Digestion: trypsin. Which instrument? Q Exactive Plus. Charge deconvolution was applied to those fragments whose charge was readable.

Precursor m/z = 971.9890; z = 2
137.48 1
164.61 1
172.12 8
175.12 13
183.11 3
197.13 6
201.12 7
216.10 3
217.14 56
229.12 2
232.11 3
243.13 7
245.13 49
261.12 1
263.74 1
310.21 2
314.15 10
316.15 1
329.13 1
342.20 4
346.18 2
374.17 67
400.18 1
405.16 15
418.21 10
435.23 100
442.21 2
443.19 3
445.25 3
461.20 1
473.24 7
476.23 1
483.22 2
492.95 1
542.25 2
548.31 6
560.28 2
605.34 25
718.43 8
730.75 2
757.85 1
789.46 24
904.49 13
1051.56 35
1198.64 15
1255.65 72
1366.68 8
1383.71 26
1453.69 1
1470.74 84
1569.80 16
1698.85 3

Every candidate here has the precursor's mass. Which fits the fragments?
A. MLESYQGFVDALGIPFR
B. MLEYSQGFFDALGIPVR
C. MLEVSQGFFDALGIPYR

MLEVSQGFFDALGIPYR, labeled C. b and y ions that find a matching peak: 6 for A, 5 for B and 18 for C.

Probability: 0.99
Matched peaks:
435.23 → y3
1470.74 → y13
1255.65 → y11
374.17 → b3
217.14 → a2
245.13 → b2
1051.56 → y9
1383.71 → y12
605.34 → y5
789.46 → y7
1569.80 → y14
1198.64 → y10
904.49 → y8
175.12 → y1
418.21 → y3-NH3
718.43 → y6
1366.68 → y12-NH3
201.12 → internal-EV-CO
243.13 → internal-LE
473.24 → b4
548.31 → y4
342.20 → internal-LEV
216.10 → internal-SQ
1698.85 → y15
445.25 → a4
560.28 → b5
229.12 → internal-EV
346.18 → a3
316.15 → internal-EVS
261.12 → internal-PY